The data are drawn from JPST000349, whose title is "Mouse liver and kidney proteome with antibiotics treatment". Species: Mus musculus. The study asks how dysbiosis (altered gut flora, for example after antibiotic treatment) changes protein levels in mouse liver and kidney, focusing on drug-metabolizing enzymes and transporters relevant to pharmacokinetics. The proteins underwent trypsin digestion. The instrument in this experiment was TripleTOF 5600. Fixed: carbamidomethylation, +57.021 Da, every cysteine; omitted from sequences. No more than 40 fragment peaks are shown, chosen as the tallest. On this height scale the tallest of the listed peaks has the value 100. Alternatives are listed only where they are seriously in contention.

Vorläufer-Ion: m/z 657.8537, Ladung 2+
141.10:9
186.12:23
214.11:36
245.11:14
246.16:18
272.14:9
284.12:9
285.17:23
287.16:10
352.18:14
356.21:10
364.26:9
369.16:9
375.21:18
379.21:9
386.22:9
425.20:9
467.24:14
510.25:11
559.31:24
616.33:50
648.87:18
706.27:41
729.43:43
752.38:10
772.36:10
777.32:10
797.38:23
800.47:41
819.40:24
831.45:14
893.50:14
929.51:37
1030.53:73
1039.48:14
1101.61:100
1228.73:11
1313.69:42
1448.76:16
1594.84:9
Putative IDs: {"NVATEALGALEAR": "99%"}
Formula: C55H95N17O20
Calculated monoisotopic mass: 1313.6939 Da
Mass error: -0.8 ppm
Bond coverage: 8 of 12
Protein's organism: Mus musculus
Residues whose order the peaks leave open: N1-V2, A9-E11, A12-R13
Identified fragments:
a2 186.12
y2 246.16
y7-H2O^2+ 356.21
y5 559.31
y6 616.33
y7 729.43
y8 800.47
y9 929.51
y10 1030.53
y11 1101.61